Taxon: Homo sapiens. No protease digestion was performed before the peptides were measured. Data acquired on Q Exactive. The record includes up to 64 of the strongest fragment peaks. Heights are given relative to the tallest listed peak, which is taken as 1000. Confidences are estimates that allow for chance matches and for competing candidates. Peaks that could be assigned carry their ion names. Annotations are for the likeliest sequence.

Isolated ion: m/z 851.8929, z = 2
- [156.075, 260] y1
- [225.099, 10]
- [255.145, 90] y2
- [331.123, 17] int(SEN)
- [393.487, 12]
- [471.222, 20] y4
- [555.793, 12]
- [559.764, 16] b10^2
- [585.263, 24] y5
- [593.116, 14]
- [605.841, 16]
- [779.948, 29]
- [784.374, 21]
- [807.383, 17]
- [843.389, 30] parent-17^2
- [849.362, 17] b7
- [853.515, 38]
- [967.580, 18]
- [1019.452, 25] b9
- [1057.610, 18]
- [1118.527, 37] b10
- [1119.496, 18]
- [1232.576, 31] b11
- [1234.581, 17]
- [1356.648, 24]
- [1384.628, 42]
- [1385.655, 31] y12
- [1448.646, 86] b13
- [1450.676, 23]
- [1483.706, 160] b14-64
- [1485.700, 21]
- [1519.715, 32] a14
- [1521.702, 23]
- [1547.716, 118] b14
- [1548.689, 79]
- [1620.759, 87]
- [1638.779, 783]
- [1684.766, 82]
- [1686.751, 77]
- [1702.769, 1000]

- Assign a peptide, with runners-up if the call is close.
  #1 TSENM[Oxidation]RNGLVNSEVH, 99%